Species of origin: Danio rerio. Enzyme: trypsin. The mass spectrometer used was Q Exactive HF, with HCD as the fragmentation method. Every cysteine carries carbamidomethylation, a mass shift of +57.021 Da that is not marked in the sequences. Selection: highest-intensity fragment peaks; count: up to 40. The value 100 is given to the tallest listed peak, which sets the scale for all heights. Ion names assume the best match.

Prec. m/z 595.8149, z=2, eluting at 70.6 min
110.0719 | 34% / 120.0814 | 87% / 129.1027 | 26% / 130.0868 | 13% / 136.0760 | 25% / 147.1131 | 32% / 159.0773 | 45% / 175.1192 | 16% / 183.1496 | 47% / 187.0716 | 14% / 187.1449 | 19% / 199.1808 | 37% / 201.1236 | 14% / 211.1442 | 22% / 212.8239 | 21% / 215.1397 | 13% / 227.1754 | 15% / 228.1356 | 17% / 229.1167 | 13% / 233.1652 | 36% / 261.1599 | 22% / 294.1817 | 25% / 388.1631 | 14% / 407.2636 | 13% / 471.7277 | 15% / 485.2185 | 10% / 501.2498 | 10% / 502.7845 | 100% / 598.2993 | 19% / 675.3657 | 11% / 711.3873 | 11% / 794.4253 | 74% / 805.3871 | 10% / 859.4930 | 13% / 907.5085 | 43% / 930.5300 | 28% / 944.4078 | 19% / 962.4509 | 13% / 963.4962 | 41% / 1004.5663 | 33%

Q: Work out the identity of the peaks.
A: 147.1131 -> y1 | 294.1817 -> y2 | 407.2636 -> y3 | 794.4253 -> y6 | 907.5085 -> y7 | 1004.5663 -> y8 | 502.7845 -> y8^2+ | 187.0716 -> b2 | 129.1027 -> y1-H2O | 130.0868 -> y1-NH3 | 159.0773 -> a2 | 183.1496 -> internal-PL-CO | 199.1808 -> internal-IL-CO | 211.1442 -> internal-PL | 227.1754 -> internal-IL | 228.1356 -> internal-NI | 233.1652 -> internal-LF-CO | 261.1599 -> internal-LF | 388.1631 -> internal-LCN | 485.2185 -> internal-PLCN | 501.2498 -> internal-LCNI | 598.2993 -> internal-PLCNI | 711.3873 -> internal-PLCNIL | 120.0814 -> F immonium

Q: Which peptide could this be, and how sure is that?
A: DAPLCNILFK - confident, 99%

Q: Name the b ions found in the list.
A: b2.